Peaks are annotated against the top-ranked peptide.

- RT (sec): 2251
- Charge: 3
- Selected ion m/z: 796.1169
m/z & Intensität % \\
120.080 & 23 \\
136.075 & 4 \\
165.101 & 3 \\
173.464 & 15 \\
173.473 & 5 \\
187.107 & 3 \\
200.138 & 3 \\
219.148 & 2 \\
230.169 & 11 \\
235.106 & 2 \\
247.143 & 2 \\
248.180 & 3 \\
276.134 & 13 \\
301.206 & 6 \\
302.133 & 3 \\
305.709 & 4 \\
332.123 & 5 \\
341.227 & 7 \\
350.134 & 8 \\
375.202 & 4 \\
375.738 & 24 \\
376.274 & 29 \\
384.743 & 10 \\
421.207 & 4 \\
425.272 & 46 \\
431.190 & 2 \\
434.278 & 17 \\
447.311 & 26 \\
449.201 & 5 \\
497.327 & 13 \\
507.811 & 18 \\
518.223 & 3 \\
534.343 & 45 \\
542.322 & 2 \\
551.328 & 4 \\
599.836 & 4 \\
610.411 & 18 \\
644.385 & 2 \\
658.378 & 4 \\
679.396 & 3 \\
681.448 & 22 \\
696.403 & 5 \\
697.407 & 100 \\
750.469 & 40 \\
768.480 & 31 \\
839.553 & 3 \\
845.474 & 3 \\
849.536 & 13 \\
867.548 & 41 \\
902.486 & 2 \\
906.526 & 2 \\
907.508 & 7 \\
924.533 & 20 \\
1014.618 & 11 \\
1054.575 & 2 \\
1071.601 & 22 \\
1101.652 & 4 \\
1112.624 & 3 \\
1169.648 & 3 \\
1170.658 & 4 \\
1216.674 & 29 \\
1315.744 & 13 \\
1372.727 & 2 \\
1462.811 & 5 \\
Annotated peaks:
* 376.27 = y1
* 447.31 = y2
* 534.34 = y3
* 697.41 = y4
* 924.53 = y6
* 1071.60 = y7
* 1372.73 = y10
* 301.21 = b1
* 497.33 = b3
* 610.41 = b4
* 681.45 = b5
* 768.48 = b6
* 867.55 = b7
* 1014.62 = b8
* 1101.65 = b9
* 1216.67 = b10
* 1315.74 = b11
* 1462.81 = b12
* 679.40 = y4-H2O
* 906.53 = y6-H2O
* 907.51 = y6-NH3
* 1054.58 = y7-NH3
* 750.47 = b6-H2O
* 849.54 = b7-H2O
* 839.55 = a7
* 187.11 = int SV
* 219.15 = int VF-CO
* 235.11 = int FS
* 247.14 = int VF
* 276.13 = int FQ
* 302.13 = int SDV
* 332.12 = int FSD-H2O
* 350.13 = int FSD
* 375.20 = int VFQ
* 421.21 = int SVFS
* 449.20 = int VFSD
* 120.08 = F immonium
* 136.08 = Y immonium
* 230.17 = tag ion
Ranked matches:
* (tmt)-APVLASVFSDVFQVYSAK(tmt) (prob. 0.99)
Intensity explained: 75% | Backbone bonds with an ion: 15 of 17 | From protein: Velvet domain-containing protein (CTHT_0053680, G0SBI3) | Location: 329-346 | Neutral mass: 2385.329 Da | Order taken from the database: P2-V3, Q13-V14

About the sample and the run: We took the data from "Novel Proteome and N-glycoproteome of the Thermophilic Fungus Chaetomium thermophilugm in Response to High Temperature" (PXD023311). Sample organism: Thermochaetoides thermophila. Sample conditions: strain: CGMCC 3.17990; material: mycelium; medium: CCM medium; time: 3 days growth; temperature: 30, 50 and 55 °C mixed in one TMT set; fraction: 15. The protease here was trypsin. Which instrument and fragmentation? Q Exactive Plus and HCD.